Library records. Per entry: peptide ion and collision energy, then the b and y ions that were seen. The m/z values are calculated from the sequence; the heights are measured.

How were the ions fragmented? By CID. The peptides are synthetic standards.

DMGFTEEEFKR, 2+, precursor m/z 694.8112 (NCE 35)
247.075	5	b2
303.214	3	y2
304.096	13	b3
419.209	1	y6++
450.282	10	y3
451.165	5	b4
469.733	7	y7++
543.267	15	y8++
552.212	3	b5
571.777	42	y9++
579.325	12	y4
637.298	100	y10++
681.255	2	b6
708.367	18	y5
810.297	2	b7
837.410	23	y6
938.458	59	y7
939.340	26	b8
1085.526	6	y8
1086.408	5	b9
1142.548	16	y9

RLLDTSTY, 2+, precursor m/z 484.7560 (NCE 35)
182.081	59	y1
270.192	1	b2
283.129	20	y2
370.161	5	y3
383.277	6	b3
394.219	8	b7++
471.209	4	y4
498.303	7	b4
586.235	5	y5
599.351	10	b5
686.383	24	b6
699.320	1	y6
787.431	100	b7

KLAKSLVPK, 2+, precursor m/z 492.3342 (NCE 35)
147.113	3	y1
242.186	4	b2
244.166	55	y2
313.223	3	b3
336.226	2	y6++
343.234	3	y3
371.745	4	y7++
419.281	10	b8++
428.287	40	y8++
441.318	11	b4
456.318	7	y4
528.350	3	b5
543.350	12	y5
641.434	5	b6
671.445	7	y6
740.503	100	b7
742.482	42	y7
837.556	7	b8
855.566	40	y8

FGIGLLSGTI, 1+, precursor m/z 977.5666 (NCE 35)
375.203	11	b4
377.203	2	y4
488.287	40	b5
490.287	24	y5
601.371	87	b6
603.371	7	y6
660.393	36	y7
688.403	33	b7
745.424	29	b8
773.477	18	y8
830.498	4	y9
846.472	100	b9

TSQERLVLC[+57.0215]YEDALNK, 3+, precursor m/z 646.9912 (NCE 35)
189.087	1	b2
261.156	12	y2
301.648	1	b5++
317.146	2	b3
345.177	3	y6++
358.190	5	b6++
374.240	7	y3
407.725	26	b7++
426.709	14	y7++
445.277	12	y4
446.188	17	b4
464.267	29	b8++
506.724	49	y8++
544.282	52	b9++
560.304	44	y5
563.266	63	y9++
602.289	16	b5
612.800	15	y10++
625.814	29	b10++
669.342	6	y11++
689.346	56	y6
690.335	30	b11++
715.373	27	b6
747.848	30	b12++
783.367	31	b13++
811.914	37	y13++
814.442	65	b7
839.909	49	b14++
852.410	90	y7
875.943	100	y14++
896.930	51	b15++
919.459	10	y15++
927.526	44	b8
1012.440	60	y8
1087.556	14	b9
1125.525	39	y9
1224.593	2	y10
1250.620	2	b10

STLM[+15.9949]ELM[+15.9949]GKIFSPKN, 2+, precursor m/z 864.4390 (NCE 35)
261.156	5	y2
358.208	38	y3
417.248	3	y7++
445.241	29	y4
445.758	7	y8++
449.206	5	b4
512.246	3	b9++
519.276	2	y9++
575.818	3	y10++
578.249	7	b5
592.309	24	y5
640.339	2	y11++
642.322	3	b11++
685.838	7	b12++
691.333	7	b6
705.393	34	y6
713.857	5	y12++
734.365	16	b13++
770.399	19	y13++
798.412	48	b14++
820.923	24	y14++
833.488	100	y7
838.369	31	b7
890.509	31	y8
895.390	5	b8
1023.485	12	b9
1037.545	19	y9
1136.569	24	b10
1150.629	14	y10
1279.672	14	y11
1283.637	45	b11
1370.669	60	b12
1426.707	3	y12

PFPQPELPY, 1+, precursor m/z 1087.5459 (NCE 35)
392.218	1	y3
470.240	10	b4
618.313	17	y5
696.335	6	b6
809.419	100	b7
843.425	34	y7
906.472	10	b8
990.493	3	y8

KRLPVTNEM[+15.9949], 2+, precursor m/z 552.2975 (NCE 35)
166.053	14	y1
285.203	21	b2
295.096	18	y2
398.287	39	b3
405.253	11	b7++
409.139	18	y3
469.775	100	b8++
495.340	7	b4
510.186	43	y4
594.409	93	b5
695.456	21	b6
706.308	36	y6
809.499	43	b7
819.392	25	y7
938.542	54	b8
975.493	14	y8

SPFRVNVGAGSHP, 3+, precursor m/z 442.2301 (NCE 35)
185.092	8	b2
199.095	3	y4++
234.614	3	y5++
244.634	3	b4++
253.130	2	y2
263.124	6	y6++
294.169	2	b5++
312.659	6	y7++
332.160	5	b3
340.162	7	y3
351.190	38	b6++
369.680	7	y8++
397.183	48	y4
400.724	81	b7++
419.214	16	y9++
429.235	28	b8++
464.754	17	b9++
468.220	28	y5
488.262	7	b4
497.265	14	y10++
525.242	99	y6
536.780	4	b11++
570.799	100	y11++
587.330	6	b5
605.310	68	b12++
619.325	2	y12++
624.310	13	y7
701.373	18	b6
738.353	3	y8
800.441	6	b7
857.463	2	b8